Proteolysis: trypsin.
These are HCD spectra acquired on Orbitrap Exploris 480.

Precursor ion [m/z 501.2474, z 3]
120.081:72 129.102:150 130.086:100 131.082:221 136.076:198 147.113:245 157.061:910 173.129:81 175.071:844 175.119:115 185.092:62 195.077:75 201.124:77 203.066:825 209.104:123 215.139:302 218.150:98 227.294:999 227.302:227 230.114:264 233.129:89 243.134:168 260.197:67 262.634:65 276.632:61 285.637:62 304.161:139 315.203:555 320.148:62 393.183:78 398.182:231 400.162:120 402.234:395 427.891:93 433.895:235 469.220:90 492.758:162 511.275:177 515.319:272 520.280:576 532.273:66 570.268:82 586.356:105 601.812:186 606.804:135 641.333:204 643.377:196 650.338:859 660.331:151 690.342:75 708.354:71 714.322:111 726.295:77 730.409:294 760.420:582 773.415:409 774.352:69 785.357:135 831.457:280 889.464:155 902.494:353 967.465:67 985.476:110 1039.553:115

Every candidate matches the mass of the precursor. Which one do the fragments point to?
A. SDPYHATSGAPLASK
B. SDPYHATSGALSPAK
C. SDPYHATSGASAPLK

Candidate B.

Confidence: near certain, 99%
Marked peaks: 129.102 = y1-H2O, 130.086 = y1-NH3, 136.076 = Imm-Y, 147.113 = y1, 175.071 = a2, 185.092 = SP internal, 201.124 = y2-NH3, 203.066 = b2, 209.104 = HA internal, 218.150 = y2, 315.203 = y3, 398.182 = PYH internal, 402.234 = y4, 433.895 = y13+++, 469.220 = PYHA internal, 511.275 = y11-H2O++, 515.319 = y5, 520.280 = y11++, 570.268 = PYHAT internal, 586.356 = y6, 601.812 = y12++, 641.333 = y13-H2O++, 643.377 = y7, 650.338 = y13++, 730.409 = y8, 831.457 = y9, 902.494 = y10, 1039.553 = y11